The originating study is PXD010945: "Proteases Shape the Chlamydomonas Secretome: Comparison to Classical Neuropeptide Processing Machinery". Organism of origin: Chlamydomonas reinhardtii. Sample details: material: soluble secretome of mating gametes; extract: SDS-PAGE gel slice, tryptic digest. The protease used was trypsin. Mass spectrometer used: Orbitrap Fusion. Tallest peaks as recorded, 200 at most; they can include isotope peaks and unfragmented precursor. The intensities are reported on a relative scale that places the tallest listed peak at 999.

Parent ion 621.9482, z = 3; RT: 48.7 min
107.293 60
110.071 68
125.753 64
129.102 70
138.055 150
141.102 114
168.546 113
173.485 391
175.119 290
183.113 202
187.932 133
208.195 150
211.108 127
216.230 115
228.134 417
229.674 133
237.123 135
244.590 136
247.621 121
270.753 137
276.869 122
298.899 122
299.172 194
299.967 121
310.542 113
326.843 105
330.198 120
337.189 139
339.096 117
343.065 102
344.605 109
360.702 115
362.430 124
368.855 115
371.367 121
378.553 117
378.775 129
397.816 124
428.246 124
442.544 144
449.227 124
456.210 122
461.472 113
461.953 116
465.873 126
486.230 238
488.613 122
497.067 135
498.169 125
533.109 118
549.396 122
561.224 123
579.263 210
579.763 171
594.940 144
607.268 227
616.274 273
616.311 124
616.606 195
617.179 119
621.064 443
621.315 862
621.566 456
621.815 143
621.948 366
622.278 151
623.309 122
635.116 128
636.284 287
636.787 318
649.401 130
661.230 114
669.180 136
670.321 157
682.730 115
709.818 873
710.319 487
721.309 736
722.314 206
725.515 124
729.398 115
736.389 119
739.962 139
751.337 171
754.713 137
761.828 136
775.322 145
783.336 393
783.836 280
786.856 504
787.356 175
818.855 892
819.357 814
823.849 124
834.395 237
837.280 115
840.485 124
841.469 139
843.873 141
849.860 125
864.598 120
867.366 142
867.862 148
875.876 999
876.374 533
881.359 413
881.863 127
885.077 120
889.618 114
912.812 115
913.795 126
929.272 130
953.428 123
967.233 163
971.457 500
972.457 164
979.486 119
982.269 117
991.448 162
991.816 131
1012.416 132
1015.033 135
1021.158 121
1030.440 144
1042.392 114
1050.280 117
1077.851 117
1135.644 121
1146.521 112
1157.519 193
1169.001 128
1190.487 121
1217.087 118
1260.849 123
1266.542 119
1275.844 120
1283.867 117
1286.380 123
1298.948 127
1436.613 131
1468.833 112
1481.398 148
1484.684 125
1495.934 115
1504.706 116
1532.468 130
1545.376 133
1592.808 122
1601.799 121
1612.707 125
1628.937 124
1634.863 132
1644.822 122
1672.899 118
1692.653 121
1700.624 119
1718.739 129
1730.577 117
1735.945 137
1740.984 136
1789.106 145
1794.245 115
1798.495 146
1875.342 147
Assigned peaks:
| m/z | ion |
|---|---|
| 175.119 | y1 +R |
| 607.268 | y5 |
| 721.309 | y6 +N |
| 834.395 | y7 +I |
| 971.457 | y8 +H |
| 486.230 | y8^2 |
| 1157.519 | y10 +GE |
| 579.263 | y10^2 |
| 636.284 | y11^2 +N |
| 709.818 | y12^2 +F |
| 783.336 | y13^2 +M[+15.9949] |
| 818.855 | y14^2 +A |
| 875.876 | y15^2 +N |
| 228.134 | b2 +IN |
| 299.172 | b3 +A |
| 1030.440 | b9 |
| 751.337 | y13-CH4SO^2 |
| 786.856 | y14-CH4SO^2 |
| 843.873 | y15-CH4SO^2 |
| 867.366 | y15-NH3^2 |
| 211.108 | b2-NH3 |
| 616.274 | p-NH3^3 |
| 621.948 | p^3 |
| 110.071 | immonium H |
| 579.763 | y10^2 M+1 |
| 616.606 | p-NH3^3 M+1 |
| 622.278 | p^3 M+1 |
| 636.787 | y11^2 M+1 |
| 710.319 | y12^2 M+1 |
| 722.314 | y6 M+1 |
| 783.836 | y13^2 M+1 |
| 787.356 | y14-CH4SO^2 M+1 |
| 819.357 | y14^2 M+1 |
| 867.862 | y15-NH3^2 M+1 |
| 876.374 | y15^2 M+1 |
| 972.457 | y8 M+1 |
What it could be: {"INAM[+15.9949]FNGEHINSTEDR": 0.99}
Molecular formula: C76H118N24O29S
Calculated mass: 1862.8217 Da
Intensity explained: 41%
Protein: Glucose-6-phosphate isomerase (CHLRE_03g175400v5, A8IE23)
Location: 146-161
Measured neutral mass: 1862.823 Da